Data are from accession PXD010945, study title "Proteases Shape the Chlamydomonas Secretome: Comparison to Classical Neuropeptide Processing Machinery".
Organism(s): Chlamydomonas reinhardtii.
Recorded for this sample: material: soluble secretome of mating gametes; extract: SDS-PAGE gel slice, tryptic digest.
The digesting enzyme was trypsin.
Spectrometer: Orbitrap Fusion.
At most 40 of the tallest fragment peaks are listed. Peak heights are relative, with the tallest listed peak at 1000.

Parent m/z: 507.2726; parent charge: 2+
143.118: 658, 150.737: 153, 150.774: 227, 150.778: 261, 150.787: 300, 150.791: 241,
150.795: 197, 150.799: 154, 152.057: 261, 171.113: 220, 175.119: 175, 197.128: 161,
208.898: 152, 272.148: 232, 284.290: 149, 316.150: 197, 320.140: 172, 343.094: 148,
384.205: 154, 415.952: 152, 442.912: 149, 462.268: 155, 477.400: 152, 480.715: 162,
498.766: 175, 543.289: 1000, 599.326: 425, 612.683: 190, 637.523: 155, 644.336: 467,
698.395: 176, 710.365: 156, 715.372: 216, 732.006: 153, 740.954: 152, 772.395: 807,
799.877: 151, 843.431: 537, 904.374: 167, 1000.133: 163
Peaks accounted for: y1+ +R = 175.119, y5+ = 543.289, y5++ = 272.148, y6+ +T = 644.336, y7+ +A = 715.372, y8+ +G = 772.395, y9+ +A = 843.431, b2+ +GL = 171.113, a2+ = 143.118
Call: GLAGATPSSPR (secure, 99%)
Mods: none
Theoretical neutral mass: 1012.5302 Da
Error: +0.5 ppm
Backbone bonds with an ion: 6 of 10
Protein's organism: Chlamydomonas reinhardtii